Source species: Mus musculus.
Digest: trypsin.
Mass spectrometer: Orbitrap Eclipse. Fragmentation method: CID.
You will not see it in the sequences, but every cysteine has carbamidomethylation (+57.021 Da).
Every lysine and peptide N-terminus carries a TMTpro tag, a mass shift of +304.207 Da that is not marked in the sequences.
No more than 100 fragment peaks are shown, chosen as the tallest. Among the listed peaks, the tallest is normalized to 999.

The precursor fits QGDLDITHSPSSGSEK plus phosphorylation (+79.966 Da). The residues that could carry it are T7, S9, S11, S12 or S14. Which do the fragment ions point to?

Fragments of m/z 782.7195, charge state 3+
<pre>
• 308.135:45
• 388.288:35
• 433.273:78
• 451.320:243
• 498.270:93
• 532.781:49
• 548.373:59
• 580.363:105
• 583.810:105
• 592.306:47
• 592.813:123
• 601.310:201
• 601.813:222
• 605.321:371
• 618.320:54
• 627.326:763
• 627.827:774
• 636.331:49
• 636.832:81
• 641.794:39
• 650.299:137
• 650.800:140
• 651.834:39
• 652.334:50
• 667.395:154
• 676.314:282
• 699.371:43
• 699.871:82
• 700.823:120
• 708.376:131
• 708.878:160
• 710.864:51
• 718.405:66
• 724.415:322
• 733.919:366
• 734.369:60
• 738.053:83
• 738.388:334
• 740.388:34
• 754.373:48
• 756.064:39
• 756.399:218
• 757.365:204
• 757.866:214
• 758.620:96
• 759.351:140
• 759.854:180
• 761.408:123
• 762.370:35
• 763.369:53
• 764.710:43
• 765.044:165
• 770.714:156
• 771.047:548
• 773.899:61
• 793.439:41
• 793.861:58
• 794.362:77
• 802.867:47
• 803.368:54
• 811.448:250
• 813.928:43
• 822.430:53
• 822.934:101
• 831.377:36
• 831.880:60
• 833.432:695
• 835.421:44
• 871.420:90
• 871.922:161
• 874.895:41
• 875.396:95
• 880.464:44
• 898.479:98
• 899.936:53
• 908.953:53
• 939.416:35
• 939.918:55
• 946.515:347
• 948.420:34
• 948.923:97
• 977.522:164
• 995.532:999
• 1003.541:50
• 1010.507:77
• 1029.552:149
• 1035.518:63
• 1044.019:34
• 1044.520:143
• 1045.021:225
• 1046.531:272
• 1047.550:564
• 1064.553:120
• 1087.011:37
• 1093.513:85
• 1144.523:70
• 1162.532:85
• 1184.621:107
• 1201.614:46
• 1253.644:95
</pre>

Supporting ion data: b8 2+ at 592.813, y9 2+ at 650.299 and b8 at 1184.621. Fit: S9, not T7. It is S9, and not S11, that fits b9 2+ at 676.314, y6 at 898.479 and y7 at 995.532. The evidence from b9 2+ at 676.314, y5 at 811.448 and y7 at 995.532 fits S9 and not S12. It sits on S9: QGDLDITHS[Phospho]PSSGSEK.

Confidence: very strong, 99%
Explained peaks: b1 (433.273), y1 (451.320), y7 2+ (498.270), y8-H3PO4 2+ (532.781), y2 (580.363), b8-H2O 2+ (583.810), b8 2+ (592.813), y9-H3PO4 2+ (601.310), y9-H3PO4 2+ 13C (601.813), b3 (605.321), b9-H3PO4 2+ (627.326), b9-H3PO4 2+ 13C (627.827), y9 2+ (650.299), y9 2+ 13C (650.800), y10-H3PO4 2+ (651.834), y10-H3PO4 2+ 13C (652.334), y3 (667.395), b9 2+ (676.314), y10 2+ (700.823), y11-H3PO4 2+ (708.376), y11-H3PO4 2+ 13C (708.878), b4 (718.405), y4 (724.415), y11 2+ (757.365), y11 2+ 13C (757.866), b11-H2O 2+ (759.351), b11-H2O 2+ 13C (759.854), y5-H2O (793.439), b12-H2O 2+ (802.867), b12-H2O 2+ 13C (803.368), y5 (811.448), y13-H3PO4 2+ (822.430), y13-H3PO4 2+ 13C (822.934), b13-H2O 2+ (831.377), b13-H2O 2+ 13C (831.880), b5 (833.432), y13 2+ (871.420), y13 2+ 13C (871.922), b14-H2O 2+ (874.895), y6-H2O (880.464), y6 (898.479), b15-H2O 2+ (939.416), b15-H2O 2+ 13C (939.918), b6 (946.515), b15 2+ (948.420), y15-NH3 2+ (948.923), y7-H2O (977.522), y7 (995.532), b7-H2O (1029.552), y8-H3PO4 (1064.553), y8-H2O (1144.523), y8 (1162.532), b8 (1184.621), y9-H3PO4 (1201.614), b9-H3PO4 (1253.644)